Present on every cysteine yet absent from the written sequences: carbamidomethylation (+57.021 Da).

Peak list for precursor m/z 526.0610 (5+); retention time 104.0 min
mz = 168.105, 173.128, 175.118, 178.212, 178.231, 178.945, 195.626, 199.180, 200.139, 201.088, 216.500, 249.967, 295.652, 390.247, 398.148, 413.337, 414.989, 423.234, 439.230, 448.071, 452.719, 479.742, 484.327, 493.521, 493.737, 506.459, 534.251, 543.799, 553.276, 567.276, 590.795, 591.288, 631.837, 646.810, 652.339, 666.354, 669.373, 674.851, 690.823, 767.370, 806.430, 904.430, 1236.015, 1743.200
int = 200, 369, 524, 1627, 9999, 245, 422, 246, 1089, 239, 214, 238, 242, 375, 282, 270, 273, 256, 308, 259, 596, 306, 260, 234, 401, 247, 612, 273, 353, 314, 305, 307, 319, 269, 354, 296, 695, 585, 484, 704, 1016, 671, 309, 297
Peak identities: 175.118 y(1), 195.626 y(3)^2+, 390.247 y(3), 452.719 y(7)^2+, 493.737 b(8)^2+, 534.251 y(8)^2+, 567.276 b(9)^2+, 590.795 y(9)^2+, 646.810 y(10)-NH3^2+, 652.339 y(5), 690.823 y(11)^2+, 767.370 y(6), 904.430 y(7)
Ranking:
- DRKPECSLFLAELYHDFDSKR 99%
Precursor mass error: +1.5 ppm
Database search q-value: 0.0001
Precursor neutral mass: 2625.269 Da
Order not shown by the fragments: D1-L8, A11-E12, F17-D18, S19-K20

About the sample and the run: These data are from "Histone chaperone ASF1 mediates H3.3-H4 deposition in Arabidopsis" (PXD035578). In terms of species, the sample is from Arabidopsis thaliana. Sample details: strain: Col-0; method: IP-MS, 140 min gradient, Orbitrap. Protein digestion was performed with trypsin. Fragmentation by HCD.